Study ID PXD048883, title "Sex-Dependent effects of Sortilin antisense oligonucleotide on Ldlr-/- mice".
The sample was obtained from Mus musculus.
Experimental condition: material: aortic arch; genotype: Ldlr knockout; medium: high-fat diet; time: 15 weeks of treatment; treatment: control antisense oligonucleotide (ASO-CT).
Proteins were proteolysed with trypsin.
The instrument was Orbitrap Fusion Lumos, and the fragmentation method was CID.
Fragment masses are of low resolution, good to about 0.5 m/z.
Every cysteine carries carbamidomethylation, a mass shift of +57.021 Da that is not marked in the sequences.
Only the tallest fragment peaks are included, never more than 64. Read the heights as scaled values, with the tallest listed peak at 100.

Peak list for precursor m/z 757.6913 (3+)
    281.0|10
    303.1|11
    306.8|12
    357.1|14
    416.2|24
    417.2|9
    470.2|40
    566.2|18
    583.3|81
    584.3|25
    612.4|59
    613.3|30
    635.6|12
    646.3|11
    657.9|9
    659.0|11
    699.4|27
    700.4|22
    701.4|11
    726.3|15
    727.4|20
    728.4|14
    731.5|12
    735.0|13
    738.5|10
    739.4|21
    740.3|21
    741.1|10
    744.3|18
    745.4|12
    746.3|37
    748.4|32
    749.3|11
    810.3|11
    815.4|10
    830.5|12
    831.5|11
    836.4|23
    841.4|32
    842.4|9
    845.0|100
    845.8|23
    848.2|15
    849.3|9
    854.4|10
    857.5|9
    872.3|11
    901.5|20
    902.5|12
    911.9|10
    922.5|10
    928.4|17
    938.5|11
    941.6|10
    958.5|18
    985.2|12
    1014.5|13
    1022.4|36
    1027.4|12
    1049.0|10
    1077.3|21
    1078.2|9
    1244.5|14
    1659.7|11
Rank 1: NIELICQ[Deamidated]ENEGENDPVLQR
Confidence: very likely
Also possible: NIELICQEN[Deamidated]EGENDPVLQR (long shot)
The fragments leave the site open.
Theoretical neutral mass: 2270.0485 Da
Precursor error: +1.6 ppm
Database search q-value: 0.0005
From protein: Microtubule-associated protein RP/EB family member 1 (Mapre1, Q61166)
Species: Mus musculus
Measured neutral mass: 2270.052 Da
Peak assignments, assuming the first:
  303.1 y2
  306.8 y5 2+
  357.1 b3
  416.2 y3
  417.2 y3 isotope
  470.2 b4
  566.2 b5-NH3
  583.3 b5
  584.3 b5 isotope
  612.4 y5
  613.3 y5 isotope
  726.3 b6-NH3
  727.4 y6
  830.5 b14 2+
  841.4 y7
  842.4 y7 isotope
  845.0 y14 2+
  854.4 b7-H2O
  872.3 b7
  901.5 y15 2+
  928.4 b16 2+
  985.2 b17 2+
  1022.4 y17 2+
  1027.4 y9
  1049.0 b18 2+
  1244.5 b10
  1659.7 b14